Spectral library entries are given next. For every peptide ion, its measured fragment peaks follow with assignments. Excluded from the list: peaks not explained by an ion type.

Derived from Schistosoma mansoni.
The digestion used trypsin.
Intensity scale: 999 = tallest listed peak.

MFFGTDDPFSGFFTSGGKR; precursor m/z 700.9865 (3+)
159.076 37 GT internal
175.119 150 y1
177.102 42 FG-CO internal
205.097 105 FG internal
217.082 32 TD internal
217.134 187 PF-CO internal
245.129 139 PF internal
251.121 947 a2
267.149 68 FF-CO internal
279.116 211 b2
295.143 41 FF internal
332.107 44 TDD internal
332.160 59 PFS internal
360.156 36 DPF internal
417.256 60 y4
504.288 135 y5
605.337 216 y6
752.402 368 y7
899.474 71 y8
956.495 628 y9
1043.524 679 y10
1190.595 228 y11
1287.645 999 y12
ID confidence: 0.99

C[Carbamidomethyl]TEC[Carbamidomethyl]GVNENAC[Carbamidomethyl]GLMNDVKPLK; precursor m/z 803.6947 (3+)
183.150 113 PL-CO internal
211.144 85 PL internal
226.082 83 NE-H2O internal
230.077 58 ND internal
234.091 292 a2
244.076 211 b2-H2O
244.094 170 NE internal
260.197 83 y2
262.086 276 b2
290.081 38 EC[Carbamidomethyl] internal
317.128 103 C[Carbamidomethyl]GV internal
329.093 76 EC[Carbamidomethyl]G-H2O internal
329.146 120 NDV internal
331.143 97 C[Carbamidomethyl]GL internal
339.239 95 y3-H2O
340.126 43 NEN-H2O internal
347.102 104 EC[Carbamidomethyl]G internal
357.250 999 y3
358.136 112 NEN internal
361.119 139 MND internal
373.118 214 b3-H2O
391.128 165 b3
429.174 137 NENA internal
431.172 61 C[Carbamidomethyl]GVN internal
460.184 97 MNDV internal
467.335 59 y4-H2O
485.345 327 y4
551.160 58 b4
584.414 298 y5
590.171 51 b5-H2O
608.181 111 b5
679.255 69 a6
689.237 89 b6-H2O
699.442 147 y6
707.249 206 b6
813.483 448 y7
821.291 87 b7
927.499 57 y8-NH3
933.311 34 b8-NH3
944.524 728 y8
950.335 105 b8
1057.607 171 y9
1114.629 779 y10
1117.405 42 b10-H2O
1118.392 39 b10-NH3
1135.405 125 b10
1257.641 76 y11-NH3
1274.658 631 y11
1345.693 146 y12
1459.740 202 y13
1702.818 116 y15
ID confidence: 0.99

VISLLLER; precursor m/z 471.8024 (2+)
72.081 563 V immonium
84.045 61 E-H2O immonium
86.097 999 L/I immonium
102.055 13 E immonium
158.092 13 y1-NH3
173.128 45 IS-CO internal
175.119 135 y1
185.165 393 a2
201.123 72 IS internal
213.159 68 b2
282.181 14 b3-H2O
287.134 14 y2-NH3
300.192 14 b3
314.208 17 ISL internal
417.247 23 y3
530.330 107 y4
643.414 98 y5
730.445 823 y6
ID confidence: 0.99

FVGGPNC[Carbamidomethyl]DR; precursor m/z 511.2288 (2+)
72.080 226 V immonium
87.056 22 N immonium
88.040 20 D immonium
112.087 14 R-NH3 immonium
115.050 11 GG internal
120.081 728 F immonium
158.092 17 y1-NH3
175.119 113 y1
212.103 20 PN internal
219.149 445 a2
247.144 52 b2
326.146 16 GGPN internal
433.151 13 y3-NH3
450.174 18 y3
487.162 23 PNC[Carbamidomethyl]D internal
564.218 30 y4
661.271 99 y5
718.295 73 y6
758.290 33 y7-NH3
775.315 999 y7
874.381 39 y8
ID confidence: 0.99

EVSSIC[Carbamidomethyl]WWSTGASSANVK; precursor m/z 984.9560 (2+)
147.113 245 y1
201.123 516 a2
211.107 261 b2-H2O
216.098 134 GAS internal
229.119 214 b2
298.141 131 b3-H2O
360.225 125 y3
385.170 278 b4-H2O
431.263 123 y4
498.256 148 b5-H2O
518.294 228 y5
547.238 155 SIC[Carbamidomethyl]W internal
605.324 217 y6
676.361 76 y7
733.388 390 y8
775.362 155 y14-NH3(2+)
834.435 240 y9
862.388 84 b7
921.459 999 y10
1107.543 674 y11
1293.624 252 y12
1453.657 409 y13
ID confidence: 0.99